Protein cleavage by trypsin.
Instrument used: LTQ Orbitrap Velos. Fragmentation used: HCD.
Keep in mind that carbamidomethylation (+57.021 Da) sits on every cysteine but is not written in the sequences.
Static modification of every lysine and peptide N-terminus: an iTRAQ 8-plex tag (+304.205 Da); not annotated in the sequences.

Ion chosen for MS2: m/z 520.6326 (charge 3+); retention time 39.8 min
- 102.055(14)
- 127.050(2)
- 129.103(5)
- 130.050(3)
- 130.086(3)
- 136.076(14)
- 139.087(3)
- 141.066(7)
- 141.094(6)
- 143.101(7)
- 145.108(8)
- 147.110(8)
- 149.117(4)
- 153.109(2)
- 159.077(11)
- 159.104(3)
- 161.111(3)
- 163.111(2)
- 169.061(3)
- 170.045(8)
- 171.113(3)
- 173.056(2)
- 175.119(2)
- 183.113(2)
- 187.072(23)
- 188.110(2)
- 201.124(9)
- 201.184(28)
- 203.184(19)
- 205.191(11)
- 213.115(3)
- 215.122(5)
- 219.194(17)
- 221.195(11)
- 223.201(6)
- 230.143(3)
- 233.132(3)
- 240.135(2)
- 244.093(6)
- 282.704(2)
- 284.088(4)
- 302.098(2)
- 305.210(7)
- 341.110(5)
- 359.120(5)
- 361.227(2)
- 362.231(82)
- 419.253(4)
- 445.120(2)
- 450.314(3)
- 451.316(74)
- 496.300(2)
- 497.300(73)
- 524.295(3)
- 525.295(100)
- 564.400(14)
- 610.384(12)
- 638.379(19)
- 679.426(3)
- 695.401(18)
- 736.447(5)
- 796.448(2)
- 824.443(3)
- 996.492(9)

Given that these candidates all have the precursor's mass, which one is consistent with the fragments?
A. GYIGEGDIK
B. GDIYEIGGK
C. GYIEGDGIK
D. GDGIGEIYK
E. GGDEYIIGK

Which one? A, GYIGEGDIK. b and y ions that find a matching peak: 11 for A, 2 for B, 9 for C, 2 for D and 3 for E.

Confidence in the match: 99%
Peak annotations: 451.32 y1 | 564.40 y2 | 282.70 y2 2+ | 679.43 y3 | 736.45 y4 | 362.23 b1 | 525.30 b2 | 638.38 b3 | 695.40 b4 | 824.44 b5 | 996.49 b7 | 497.30 a2 | 610.38 a3 | 796.45 a5 | 159.08 int GE-CO | 169.06 int GE-H2O | 171.11 int IG | 173.06 int GD | 187.07 int GE | 244.09 int GEG | 284.09 int EGD-H2O | 302.10 int EGD | 359.12 int GEGD | 102.06 imm(E) | 136.08 imm(Y) | 305.21 intact tag